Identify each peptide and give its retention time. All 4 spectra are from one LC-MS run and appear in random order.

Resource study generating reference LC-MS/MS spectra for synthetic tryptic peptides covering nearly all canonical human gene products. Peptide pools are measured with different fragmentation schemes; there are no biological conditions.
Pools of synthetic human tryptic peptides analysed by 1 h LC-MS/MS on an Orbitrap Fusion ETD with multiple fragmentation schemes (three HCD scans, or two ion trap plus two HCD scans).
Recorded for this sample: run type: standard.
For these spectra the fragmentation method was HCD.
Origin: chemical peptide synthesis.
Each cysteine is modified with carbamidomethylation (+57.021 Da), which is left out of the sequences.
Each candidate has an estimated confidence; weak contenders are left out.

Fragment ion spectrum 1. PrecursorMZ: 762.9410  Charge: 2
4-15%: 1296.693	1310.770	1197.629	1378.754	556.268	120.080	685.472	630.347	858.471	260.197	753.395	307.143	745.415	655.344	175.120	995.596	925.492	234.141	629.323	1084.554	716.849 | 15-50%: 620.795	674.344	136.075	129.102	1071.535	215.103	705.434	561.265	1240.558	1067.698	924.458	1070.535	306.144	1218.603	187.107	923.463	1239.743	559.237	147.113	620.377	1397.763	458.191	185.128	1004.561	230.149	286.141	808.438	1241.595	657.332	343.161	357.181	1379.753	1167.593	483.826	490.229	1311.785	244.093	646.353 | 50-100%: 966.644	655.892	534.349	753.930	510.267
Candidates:
- DVAGDTPLAVRGLLK (99%)
Ions assigned:
966.644	y9
655.892	y13 2+
534.349	y10 2+
753.930	prec-H2O 2+
129.102	y1-H2O
215.103	b2
705.434	y14 2+
1067.698	y10
187.107	a2
1239.743	y12
559.237	b6
147.113	y1
620.377	y12 2+
458.191	b5
185.128	internal LA
286.141	b3
343.161	b4
1379.753	b14 iso1
483.826	y9 2+
244.093	internal AGD
1310.770	y13
1378.754	b14
685.472	y6
260.197	y2
Recorded at 42.2 min

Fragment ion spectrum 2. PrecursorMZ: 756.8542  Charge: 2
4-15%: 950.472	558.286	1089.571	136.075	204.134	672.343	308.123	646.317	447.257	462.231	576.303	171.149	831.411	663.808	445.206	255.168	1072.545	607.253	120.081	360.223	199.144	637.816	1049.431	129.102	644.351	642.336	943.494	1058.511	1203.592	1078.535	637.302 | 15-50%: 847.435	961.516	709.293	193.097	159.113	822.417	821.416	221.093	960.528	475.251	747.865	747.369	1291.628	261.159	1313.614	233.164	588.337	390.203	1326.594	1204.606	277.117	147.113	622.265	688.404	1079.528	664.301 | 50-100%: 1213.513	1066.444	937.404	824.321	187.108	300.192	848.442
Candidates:
- SVIFELDSCNGSGK (99%)
Ions assigned:
1213.513	y11
1066.444	y10
937.404	y9
824.321	y8
187.108	b2
300.192	b3
709.293	y7
159.113	a2
261.159	internal IF
233.164	internal IF-CO
390.203	internal IFE
1326.594	y12
277.117	internal FE
147.113	y1
622.265	y6
558.286	b5-H2O
204.134	y2
447.257	b4
462.231	y5
576.303	b5
663.808	y12 2+
445.206	y5-NH3
120.081	immonium F
1049.431	y10-NH3
129.102	y1-H2O
Recorded at 38.5 min

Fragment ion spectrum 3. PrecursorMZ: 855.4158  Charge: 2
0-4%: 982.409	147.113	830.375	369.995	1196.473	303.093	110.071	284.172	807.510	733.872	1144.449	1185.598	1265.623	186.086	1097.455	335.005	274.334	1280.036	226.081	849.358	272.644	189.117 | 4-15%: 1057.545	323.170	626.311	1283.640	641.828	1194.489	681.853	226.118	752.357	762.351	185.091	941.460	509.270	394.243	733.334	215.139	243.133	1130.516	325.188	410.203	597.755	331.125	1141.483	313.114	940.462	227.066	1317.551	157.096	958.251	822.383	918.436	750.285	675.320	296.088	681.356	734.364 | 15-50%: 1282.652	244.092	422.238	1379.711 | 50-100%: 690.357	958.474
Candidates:
- NESPPQVPVYNNSHK (99%)
Ions assigned:
690.357	y12 2+
958.474	y8
1282.652	y11
244.092	b2
422.238	internal PPQV
1379.711	y12
1057.545	y9
323.170	internal PPQ
641.828	y11 2+
226.118	internal PQ
752.357	b7
762.351	y6
185.091	internal SP
325.188	internal PQV
410.203	internal SPPQ
331.125	b3
313.114	b3-H2O
940.462	y8-H2O
227.066	b2-NH3
157.096	internal SP-CO
681.356	y12-H2O 2+
147.113	y1
110.071	immonium H
284.172	y2
733.872	y13 2+
1185.598	y10
1265.623	y11-NH3
226.081	b2-H2O
Recorded at 24.1 min

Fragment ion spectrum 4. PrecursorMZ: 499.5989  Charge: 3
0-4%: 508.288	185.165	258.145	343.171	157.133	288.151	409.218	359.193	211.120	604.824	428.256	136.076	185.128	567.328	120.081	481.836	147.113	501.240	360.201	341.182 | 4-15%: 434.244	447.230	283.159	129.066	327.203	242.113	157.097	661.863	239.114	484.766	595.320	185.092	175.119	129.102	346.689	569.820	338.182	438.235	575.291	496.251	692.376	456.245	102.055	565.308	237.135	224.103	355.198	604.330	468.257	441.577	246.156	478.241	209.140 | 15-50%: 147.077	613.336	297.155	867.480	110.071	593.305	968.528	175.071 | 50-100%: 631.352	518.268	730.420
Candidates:
- SSPSGITHVIASNAR (99%)
Ions assigned:
631.352	y6
518.268	y5
730.420	y7
147.077	a2
613.336	y12 2+
867.480	y8
110.071	immonium H
593.305	internal PSGITH
968.528	y9
175.071	b2
434.244	y8 2+
447.230	y4
242.113	internal PSG
157.097	internal SP-CO
661.863	y13 2+
239.114	internal TH
484.766	y9 2+
185.092	internal SP
175.119	y1
569.820	y11 2+
338.182	internal THV
456.245	internal PSGIT
237.135	internal HV
224.103	internal PSG-H2O
355.198	internal PSGI
604.330	y12-H2O 2+
441.577	y13 3+
246.156	y2
209.140	internal HV-CO
258.145	internal SGI
343.171	y3-NH3
157.133	internal IA-CO
409.218	internal GITH
359.193	internal SGIT
211.120	internal TH-CO
604.824	y12-NH3 2+
185.128	internal IA
501.240	y5-NH3
360.201	y3
Recorded at 26.7 min